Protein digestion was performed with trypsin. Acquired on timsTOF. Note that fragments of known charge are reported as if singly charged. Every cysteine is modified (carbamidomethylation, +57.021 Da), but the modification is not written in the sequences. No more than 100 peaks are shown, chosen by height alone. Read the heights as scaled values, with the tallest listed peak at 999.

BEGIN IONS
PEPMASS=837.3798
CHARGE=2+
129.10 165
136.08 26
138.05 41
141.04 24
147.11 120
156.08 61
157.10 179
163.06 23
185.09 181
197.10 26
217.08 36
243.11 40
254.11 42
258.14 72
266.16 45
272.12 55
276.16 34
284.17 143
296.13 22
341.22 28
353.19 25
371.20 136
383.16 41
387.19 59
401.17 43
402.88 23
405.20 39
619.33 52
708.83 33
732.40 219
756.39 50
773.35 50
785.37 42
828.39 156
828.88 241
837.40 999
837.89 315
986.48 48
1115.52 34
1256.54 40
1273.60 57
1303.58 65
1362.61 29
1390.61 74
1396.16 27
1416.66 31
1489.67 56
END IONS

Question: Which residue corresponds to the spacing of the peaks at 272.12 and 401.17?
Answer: Taking the difference yields 129.05, in agreement with glutamate (E), residue mass 129.04.

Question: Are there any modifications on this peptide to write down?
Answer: No, nothing to report.

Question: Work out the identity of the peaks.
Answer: y1 at 147.11, y2 at 276.16, y3 at 405.20, y5 at 619.33, y6 at 756.39, y8 at 986.48, y9 at 1115.52, y11 at 1273.60, y13 at 1489.67, b2 at 185.09, b3 at 272.12, b4 at 401.17, y1-H2O at 129.10, y2-H2O at 258.14, y3-H2O at 387.19, b3-H2O at 254.11, b4-H2O at 383.16, a2 at 157.10, internal-SE at 217.08

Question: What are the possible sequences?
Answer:
- SPSESAEETHTLEEK | near certain

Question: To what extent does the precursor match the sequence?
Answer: Calculation gives m/z 837.3787, hence an error of +1.3 ppm.

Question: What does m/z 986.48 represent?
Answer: mz=986.48; ion=y8; description=the last 8 residues (ETHTLEEK), charge 1+

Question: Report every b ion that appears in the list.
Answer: b2, b3 and b4.

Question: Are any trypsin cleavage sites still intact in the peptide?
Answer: There are none.